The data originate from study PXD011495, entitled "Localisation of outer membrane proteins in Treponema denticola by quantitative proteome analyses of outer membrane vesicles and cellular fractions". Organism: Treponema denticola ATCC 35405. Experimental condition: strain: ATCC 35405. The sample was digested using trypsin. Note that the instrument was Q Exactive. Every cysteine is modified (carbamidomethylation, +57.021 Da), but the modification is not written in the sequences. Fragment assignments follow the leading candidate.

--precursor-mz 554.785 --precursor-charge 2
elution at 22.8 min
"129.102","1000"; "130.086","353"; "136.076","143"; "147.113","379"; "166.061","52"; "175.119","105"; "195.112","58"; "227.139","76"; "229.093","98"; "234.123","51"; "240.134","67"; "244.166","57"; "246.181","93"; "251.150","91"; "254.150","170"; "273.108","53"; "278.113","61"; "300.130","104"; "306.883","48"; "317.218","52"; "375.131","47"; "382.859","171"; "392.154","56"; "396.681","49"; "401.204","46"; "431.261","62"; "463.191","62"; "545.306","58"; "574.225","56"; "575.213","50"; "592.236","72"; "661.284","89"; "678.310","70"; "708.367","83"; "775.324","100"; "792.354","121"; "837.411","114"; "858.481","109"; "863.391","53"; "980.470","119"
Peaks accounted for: 147.113 (y1 +K), 246.181 (y2 +V), 317.218 (y3 +A), 431.261 (y4 +N), 545.306 (y5 +N), 708.367 (y6 +Y), 837.411 (y7 +E), 980.470 (y8 +E[Methyl]), 401.204 (b3 +KE[Methyl]E), 678.310 (b5 +YN), 792.354 (b6 +N), 396.681 (b6(2+)), 863.391 (b7 +A), 129.102 (y1-18), 130.086 (y1-17), 254.150 (b2-18), 661.284 (b5-17), 775.324 (b6-17), 244.166 (a2), 229.093 (internal NN), 273.108 (internal E[Methyl]E), 278.113 (internal YN), 300.130 (internal NNA), 392.154 (internal YNN), 463.191 (internal YNNA), 136.076 (imm. Y)
Best hit: KE[Methyl]EYNNAVK (fairly confident, 85%)
Mods: methylation on E2 | Theoretical neutral mass: 1107.5560 Da | Cleavages seen: 8 of 8 | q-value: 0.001 | Observed mass: 1107.555 Da